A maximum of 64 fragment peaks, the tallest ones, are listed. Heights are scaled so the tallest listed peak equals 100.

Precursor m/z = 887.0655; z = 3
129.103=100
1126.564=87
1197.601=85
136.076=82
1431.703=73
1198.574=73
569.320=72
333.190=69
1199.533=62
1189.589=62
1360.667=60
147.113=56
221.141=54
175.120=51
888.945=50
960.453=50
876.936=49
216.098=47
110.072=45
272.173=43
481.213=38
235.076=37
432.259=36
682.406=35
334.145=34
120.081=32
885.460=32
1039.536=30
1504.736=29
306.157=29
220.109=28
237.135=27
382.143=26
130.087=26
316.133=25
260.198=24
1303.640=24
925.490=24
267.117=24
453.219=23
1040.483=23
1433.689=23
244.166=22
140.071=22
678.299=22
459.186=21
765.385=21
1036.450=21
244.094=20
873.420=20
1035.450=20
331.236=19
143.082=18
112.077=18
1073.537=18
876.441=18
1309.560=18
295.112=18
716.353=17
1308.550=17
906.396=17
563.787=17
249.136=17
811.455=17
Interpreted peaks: 175.120 -> y1 +R; 333.190 -> y3 +SA; 432.259 -> y4 +V; 569.320 -> y5 +H; 682.406 -> y6 +I; 811.455 -> y7 +E; 925.490 -> y8 +N; 1039.536 -> y9 +N; 1126.564 -> y10 +S; 563.787 -> y10++; 1197.601 -> y11 +A; 1360.667 -> y12 +Y; 1431.703 -> y13 +A; 716.353 -> y13++; 334.145 -> b3 +VSM[Oxidation]; 481.213 -> b4 +F; 316.133 -> b3-H2O; 453.219 -> a4; 216.098 -> int. NE-CO; 235.076 -> int. SM[Oxidation]; 237.135 -> int. HV; 244.094 -> int. NE; 267.117 -> int. M[Oxidation]F-CO; 295.112 -> int. M[Oxidation]F; 382.143 -> int. SM[Oxidation]F; 110.072 -> imm(H); 120.081 -> imm(F); 136.076 -> imm(Y)
Top candidate: VSM[Oxidation]FVDDM[Oxidation]DGVAYASNNEIHVSAR
How sure: high
Share of listed intensity explained: 50%
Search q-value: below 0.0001
Measured neutral mass: 2658.175 Da

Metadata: The protease here was trypsin. The experiment used HCD for fragmentation.